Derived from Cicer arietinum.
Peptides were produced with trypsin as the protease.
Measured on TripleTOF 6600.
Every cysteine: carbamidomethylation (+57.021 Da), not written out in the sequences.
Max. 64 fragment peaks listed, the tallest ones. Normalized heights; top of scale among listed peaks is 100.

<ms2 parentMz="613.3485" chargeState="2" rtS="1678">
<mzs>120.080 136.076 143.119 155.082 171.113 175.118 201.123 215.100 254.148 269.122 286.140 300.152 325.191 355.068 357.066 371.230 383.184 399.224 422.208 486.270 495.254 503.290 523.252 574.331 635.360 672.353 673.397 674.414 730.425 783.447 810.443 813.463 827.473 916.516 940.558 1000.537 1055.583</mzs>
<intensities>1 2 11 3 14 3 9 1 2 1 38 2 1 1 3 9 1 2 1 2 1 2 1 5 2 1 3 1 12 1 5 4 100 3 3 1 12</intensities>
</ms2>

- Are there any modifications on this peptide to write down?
  No, none to report.

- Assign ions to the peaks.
  175.12,y1 +R
503.29,y4 +NTI
574.33,y5 +A
673.40,y6 +V
730.43,y7 +G
827.47,y8 +P
940.56,y9 +I
1055.58,y10 +D
171.11,b2 +AV
286.14,b3 +D
399.22,b4 +I
486.27,y4-NH3
810.44,y8-NH3
143.12,a2
371.23,a4
155.08,internal PG
215.10,internal VD
254.15,internal PGV

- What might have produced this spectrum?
  - AVDIPGVANTIR (high, 99%)

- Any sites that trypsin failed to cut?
  None.

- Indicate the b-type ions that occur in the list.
  b2, b3 and b4.

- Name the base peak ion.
  That peak, m/z 827.473, is y8: the last 8 residues (PGVANTIR), charge 1+.

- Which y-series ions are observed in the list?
  y1, y4, y5, y6, y7, y8, y9 and y10.